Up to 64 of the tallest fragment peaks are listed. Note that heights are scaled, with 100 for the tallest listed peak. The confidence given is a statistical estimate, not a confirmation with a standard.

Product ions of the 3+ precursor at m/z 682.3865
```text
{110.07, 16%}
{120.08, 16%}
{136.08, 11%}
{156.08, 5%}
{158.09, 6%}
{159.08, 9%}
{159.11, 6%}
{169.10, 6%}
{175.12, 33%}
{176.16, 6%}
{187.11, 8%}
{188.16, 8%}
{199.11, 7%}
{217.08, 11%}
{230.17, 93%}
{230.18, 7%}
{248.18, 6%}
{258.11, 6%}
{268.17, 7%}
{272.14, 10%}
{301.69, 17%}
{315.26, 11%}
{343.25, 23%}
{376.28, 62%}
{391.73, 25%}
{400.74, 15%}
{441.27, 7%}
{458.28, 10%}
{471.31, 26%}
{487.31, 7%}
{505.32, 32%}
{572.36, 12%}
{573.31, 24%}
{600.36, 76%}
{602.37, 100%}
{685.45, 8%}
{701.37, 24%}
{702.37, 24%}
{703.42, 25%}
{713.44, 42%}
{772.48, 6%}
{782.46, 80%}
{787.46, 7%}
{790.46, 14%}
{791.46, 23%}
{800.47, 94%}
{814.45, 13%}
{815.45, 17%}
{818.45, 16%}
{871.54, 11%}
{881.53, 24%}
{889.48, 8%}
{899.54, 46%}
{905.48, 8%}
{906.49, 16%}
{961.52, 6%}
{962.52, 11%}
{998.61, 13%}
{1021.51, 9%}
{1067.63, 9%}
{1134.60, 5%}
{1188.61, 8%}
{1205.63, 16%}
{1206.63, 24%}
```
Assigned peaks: 159.08 = internal SA | 159.11 = internal SV-28 | 169.10 = internal SV-18 | 187.11 = internal SV | 199.11 = internal TP | 217.08 = internal DT | 230.17 = cleaved tag | 258.11 = internal QE | 301.69 = y3^2 | 315.26 = a1 | 343.25 = b1 | 376.28 = y1 | 471.31 = b2 | 487.31 = y2-18 | 505.32 = y2 | 572.36 = a3 | 600.36 = b3 | 602.37 = y3 | 685.45 = a4 | 703.42 = y4 | 713.44 = b4 | 772.48 = a5 | 782.46 = b5-18 | 800.47 = b5 | 818.45 = y5 | 871.54 = a6 | 881.53 = b6-18 | 889.48 = y6 | 899.54 = b6 | 998.61 = b7 | 1067.63 = b8-18
Top hit: [TMT6plex]-LQEISVVSAADTPEK[TMT6plex]
How sure: confident, 99%
Mods: a TMT 6/10/11-plex tag on the N-terminus and a TMT 6/10/11-plex tag on K15 | Chemical formula: C84[13C]8H155N19[15N]2O30 | Bonds covered: 13 of 14
Probably mixed in: [TMT6plex]-LDDQIFLNR, charge 2, m/z 681.88; its peaks: 175.12 = y1 | 458.28 = b2 | 573.31 = b3 | 701.37 = b4 | 790.46 = y6 | 814.45 = b5 | 905.48 = y7 | 961.52 = b6

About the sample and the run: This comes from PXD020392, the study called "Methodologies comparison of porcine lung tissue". This sample is of Sus scrofa domesticus origin. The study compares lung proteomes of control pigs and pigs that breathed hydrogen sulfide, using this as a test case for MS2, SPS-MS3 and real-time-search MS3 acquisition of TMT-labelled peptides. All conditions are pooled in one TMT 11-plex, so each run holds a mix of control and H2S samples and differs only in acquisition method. The sample: material: lung tissue; tmt mix: control and hydrogen sulfide inhalation lung samples; fraction: fraction 4. The enzyme used for digestion was trypsin. Peptides were fragmented with HCD and the spectra were recorded on Orbitrap Fusion Lumos.